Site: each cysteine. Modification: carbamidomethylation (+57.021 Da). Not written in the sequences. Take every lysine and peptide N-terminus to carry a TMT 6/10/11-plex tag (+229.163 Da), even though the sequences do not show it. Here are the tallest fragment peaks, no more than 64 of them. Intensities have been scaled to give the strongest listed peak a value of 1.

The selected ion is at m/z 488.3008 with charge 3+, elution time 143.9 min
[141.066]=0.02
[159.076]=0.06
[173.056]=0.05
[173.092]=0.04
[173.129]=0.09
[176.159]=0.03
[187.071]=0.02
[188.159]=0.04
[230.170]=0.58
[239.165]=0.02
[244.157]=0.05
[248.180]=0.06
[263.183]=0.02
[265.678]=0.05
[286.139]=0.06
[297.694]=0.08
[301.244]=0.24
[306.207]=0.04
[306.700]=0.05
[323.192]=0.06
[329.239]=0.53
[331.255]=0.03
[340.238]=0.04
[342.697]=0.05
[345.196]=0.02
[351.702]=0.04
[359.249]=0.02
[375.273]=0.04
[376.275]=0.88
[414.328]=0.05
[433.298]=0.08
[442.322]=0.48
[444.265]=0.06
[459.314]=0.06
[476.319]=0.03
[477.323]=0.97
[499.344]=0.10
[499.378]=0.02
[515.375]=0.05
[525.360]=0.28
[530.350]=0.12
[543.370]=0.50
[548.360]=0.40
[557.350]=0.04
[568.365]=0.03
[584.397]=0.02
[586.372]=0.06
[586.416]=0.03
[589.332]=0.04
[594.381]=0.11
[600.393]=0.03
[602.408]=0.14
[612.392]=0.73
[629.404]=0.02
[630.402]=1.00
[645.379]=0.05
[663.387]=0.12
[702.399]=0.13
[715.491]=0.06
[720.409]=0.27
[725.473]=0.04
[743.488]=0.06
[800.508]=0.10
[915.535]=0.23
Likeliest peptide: VLTSLGDATK (99%)
Calculated mass: 1461.8808 Da; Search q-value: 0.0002; From protein: Hemoglobin subunit gamma-1 (HBG1, P69891); Protein positions: 68-77; Protein's organism: Homo sapiens; Neutral mass: 1461.881 Da
Peak assignments: internal DA-28 = 159.076, internal GD = 173.056, internal AT = 173.092, internal DA = 187.071, tag ion = 230.170, y2^2 = 239.165, y3-18^2 = 265.678, internal LGD = 286.139, a1 = 301.244, y4-18^2 = 323.192, b1 = 329.239, y5-18^2 = 351.702, y1-17 = 359.249, y1 = 376.275, a2 = 414.328, b2 = 442.322, y2-18 = 459.314, y2 = 477.323, a3 = 515.375, b3-18 = 525.360, y3-18 = 530.350, b3 = 543.370, y3 = 548.360, a4 = 602.408, b4-18 = 612.392, b4 = 630.402, y4-18 = 645.379, y4 = 663.387, y5-18 = 702.399, a5 = 715.491, y5 = 720.409, b5-18 = 725.473, b5 = 743.488, b6 = 800.508, b7 = 915.535

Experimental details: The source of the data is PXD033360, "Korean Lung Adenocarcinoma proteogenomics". Species sampled: Homo sapiens. The sample: material: lung tissue; clinical group: never-smoker lung adenocarcinoma without EGFR or ALK alteration; extract: tryptic peptides, high-pH reversed-phase fraction, global proteome; fraction: 16. Protease: trypsin. Measured on Q Exactive (HCD).